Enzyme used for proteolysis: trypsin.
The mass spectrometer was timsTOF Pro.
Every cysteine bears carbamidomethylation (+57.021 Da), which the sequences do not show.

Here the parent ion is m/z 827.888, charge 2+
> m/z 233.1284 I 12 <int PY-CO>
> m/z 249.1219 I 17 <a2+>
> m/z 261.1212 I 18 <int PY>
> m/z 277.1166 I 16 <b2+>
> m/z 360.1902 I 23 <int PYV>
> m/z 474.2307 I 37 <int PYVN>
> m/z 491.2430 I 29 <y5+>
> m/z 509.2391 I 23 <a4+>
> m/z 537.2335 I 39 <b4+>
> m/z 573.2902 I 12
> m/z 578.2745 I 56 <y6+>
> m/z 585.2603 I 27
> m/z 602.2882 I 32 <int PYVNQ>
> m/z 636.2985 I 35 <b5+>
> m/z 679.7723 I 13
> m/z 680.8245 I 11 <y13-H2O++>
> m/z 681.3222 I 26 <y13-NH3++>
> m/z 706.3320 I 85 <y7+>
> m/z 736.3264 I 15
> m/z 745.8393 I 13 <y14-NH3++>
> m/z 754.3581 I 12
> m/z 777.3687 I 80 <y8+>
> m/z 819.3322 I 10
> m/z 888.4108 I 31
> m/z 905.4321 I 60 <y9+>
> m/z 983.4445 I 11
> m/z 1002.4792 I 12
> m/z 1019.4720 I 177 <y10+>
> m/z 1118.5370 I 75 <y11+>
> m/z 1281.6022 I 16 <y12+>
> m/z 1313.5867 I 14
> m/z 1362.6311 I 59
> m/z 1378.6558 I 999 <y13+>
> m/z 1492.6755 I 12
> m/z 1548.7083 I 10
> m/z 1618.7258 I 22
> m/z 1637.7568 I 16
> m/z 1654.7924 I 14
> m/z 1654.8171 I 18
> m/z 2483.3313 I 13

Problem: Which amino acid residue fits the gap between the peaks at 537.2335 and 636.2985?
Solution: Spacing 99.0650 -> valine (V), residue mass 99.0684.

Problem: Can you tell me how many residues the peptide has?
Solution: A total of 15 residues.

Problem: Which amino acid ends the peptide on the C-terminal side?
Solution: K (lysine).

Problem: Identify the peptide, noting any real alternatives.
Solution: FEPYVNQAQSGTGEK
Assignment confidence: 99%